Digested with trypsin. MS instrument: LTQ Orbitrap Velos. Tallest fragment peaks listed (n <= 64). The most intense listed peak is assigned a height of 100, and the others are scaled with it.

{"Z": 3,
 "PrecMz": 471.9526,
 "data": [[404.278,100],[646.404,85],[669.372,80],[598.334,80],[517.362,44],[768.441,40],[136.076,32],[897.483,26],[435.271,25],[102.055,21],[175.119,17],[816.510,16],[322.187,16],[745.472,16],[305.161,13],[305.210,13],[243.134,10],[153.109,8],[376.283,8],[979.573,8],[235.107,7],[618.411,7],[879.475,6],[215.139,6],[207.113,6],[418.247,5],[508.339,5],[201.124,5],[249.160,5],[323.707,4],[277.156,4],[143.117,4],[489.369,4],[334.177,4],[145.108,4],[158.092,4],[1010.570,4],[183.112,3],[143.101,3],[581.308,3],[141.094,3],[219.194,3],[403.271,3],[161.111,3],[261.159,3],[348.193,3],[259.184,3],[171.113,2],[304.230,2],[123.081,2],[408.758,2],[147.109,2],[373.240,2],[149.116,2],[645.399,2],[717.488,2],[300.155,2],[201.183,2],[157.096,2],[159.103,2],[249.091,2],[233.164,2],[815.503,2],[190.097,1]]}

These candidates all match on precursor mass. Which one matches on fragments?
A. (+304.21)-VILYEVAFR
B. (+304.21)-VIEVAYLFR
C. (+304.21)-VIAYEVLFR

(B)

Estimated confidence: 99%
Identified fragments: y1 = 175.119 | y2 = 322.187 | y3 = 435.271 | y4 = 598.334 | y5 = 669.372 | y6 = 768.441 | y7 = 897.483 | y8 = 1010.570 | b1 = 404.278 | b2 = 517.362 | b3 = 646.404 | b4 = 745.472 | b5 = 816.510 | b6 = 979.573 | y1-NH3 = 158.092 | y2-NH3 = 305.161 | y3-NH3 = 418.247 | y4-NH3 = 581.308 | y7-H2O = 879.475 | a1 = 376.283 | a2 = 489.369 | a3 = 618.411 | internal VA-CO = 143.117 | internal VA = 171.113 | internal AY-CO = 207.113 | internal IE-CO = 215.139 | internal LF-CO = 233.164 | internal AY = 235.107 | internal IE = 243.134 | internal YL-CO = 249.160 | internal LF = 261.159 | internal YL = 277.156 | internal EVA = 300.155 | internal VAY = 334.177 | internal AYL = 348.193 | Imm-E = 102.055 | Imm-Y = 136.076 | cleaved tag = 305.210